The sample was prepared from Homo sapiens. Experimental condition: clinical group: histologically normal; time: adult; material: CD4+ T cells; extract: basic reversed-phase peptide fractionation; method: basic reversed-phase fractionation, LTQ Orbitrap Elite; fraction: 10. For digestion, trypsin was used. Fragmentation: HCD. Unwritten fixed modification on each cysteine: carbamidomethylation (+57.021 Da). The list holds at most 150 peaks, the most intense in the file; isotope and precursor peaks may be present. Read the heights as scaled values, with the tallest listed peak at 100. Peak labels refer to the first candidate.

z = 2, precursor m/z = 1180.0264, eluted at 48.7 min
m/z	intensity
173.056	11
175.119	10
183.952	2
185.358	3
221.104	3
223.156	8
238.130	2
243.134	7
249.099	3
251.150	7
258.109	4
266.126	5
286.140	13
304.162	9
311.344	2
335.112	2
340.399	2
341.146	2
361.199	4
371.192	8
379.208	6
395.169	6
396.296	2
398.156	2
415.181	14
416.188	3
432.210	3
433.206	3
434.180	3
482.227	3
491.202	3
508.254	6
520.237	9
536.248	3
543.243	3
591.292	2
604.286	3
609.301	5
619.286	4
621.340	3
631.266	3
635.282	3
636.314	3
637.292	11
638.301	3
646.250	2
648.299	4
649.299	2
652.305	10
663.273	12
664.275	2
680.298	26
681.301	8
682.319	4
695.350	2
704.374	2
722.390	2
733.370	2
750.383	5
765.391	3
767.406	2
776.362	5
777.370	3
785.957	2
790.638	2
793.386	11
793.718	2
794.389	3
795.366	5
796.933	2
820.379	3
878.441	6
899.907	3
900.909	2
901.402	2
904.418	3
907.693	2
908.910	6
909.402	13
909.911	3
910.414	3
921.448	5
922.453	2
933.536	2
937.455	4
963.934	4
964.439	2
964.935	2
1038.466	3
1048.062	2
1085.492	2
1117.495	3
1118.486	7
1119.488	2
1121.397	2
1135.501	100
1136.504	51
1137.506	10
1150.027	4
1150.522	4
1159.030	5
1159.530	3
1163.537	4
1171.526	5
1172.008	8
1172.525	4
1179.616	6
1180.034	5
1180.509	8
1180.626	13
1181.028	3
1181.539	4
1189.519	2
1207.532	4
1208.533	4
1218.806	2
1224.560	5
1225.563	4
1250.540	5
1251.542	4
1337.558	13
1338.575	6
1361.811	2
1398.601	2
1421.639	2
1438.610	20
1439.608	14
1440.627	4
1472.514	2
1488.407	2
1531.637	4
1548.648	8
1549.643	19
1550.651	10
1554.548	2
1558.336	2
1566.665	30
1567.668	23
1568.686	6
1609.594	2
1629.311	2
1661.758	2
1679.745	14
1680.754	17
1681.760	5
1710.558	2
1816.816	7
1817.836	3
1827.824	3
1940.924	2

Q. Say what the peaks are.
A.
175.119  y1
304.162  y2
433.206  y3
520.237  y4
648.299  y5
795.366  y6
909.402  y7
1135.501  y9
1250.540  y10
1337.558  y11
1438.610  y12
1566.665  y13
1679.745  y14
1816.816  y15
908.910  y15++
173.056  b1
286.140  b2
415.181  b3
543.243  b4
680.298  b5
793.386  b6
921.448  b7
1224.560  b10
963.934  b16++
631.266  y5-NH3
1117.495  y9-H2O
1118.486  y9-NH3
1548.648  y13-H2O
1549.643  y13-NH3
1661.758  y14-H2O
899.907  y15-H2O++
1085.492  y18-NH3++
663.273  b5-NH3
776.362  b6-NH3
904.418  b7-NH3
1207.532  b10-NH3
652.305  b11-H2O++
765.391  a6
1171.526  precursor-NH3++
1180.034  precursor++
223.156  internal HI-CO
238.130  internal QH-CO
243.134  internal LE
251.150  internal HI
258.109  internal EQ
266.126  internal QH
341.146  internal PEN
371.192  internal LEQ
379.208  internal QHI
395.169  internal EQH
508.254  internal LEQH
416.188  b3 M+1
649.299  y5 M+1
664.275  b5-NH3 M+1
681.301  b5 M+1
777.370  b6-NH3 M+1
794.389  b6 M+1
910.414  y7 M+1
922.453  b7 M+1
964.439  b16++ M+1
964.935  b16++ M+2
1119.488  y9-NH3 M+1
1136.504  y9 M+1
1137.506  y9 M+2
1208.533  b10-NH3 M+1
1225.563  b10 M+1
1251.542  y10 M+1
1439.608  y12 M+1
1550.651  y13-NH3 M+1
1567.668  y13 M+1
1680.754  y14 M+1
1681.760  y14 M+2

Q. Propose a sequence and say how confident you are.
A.
#1 [+43.0058]-ELEQHIQTSDPENFQSEER 0.99

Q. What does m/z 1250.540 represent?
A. m/z 1250.540 is y10: the last 10 residues (DPENFQSEER), charge 1+.

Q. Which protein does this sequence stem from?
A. Ubiquitin carboxyl-terminal hydrolase 47 (USP47, Q96K76), residues 925 to 943.

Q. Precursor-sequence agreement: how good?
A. Against the calculated m/z of 1180.0253, the error is +0.9 ppm.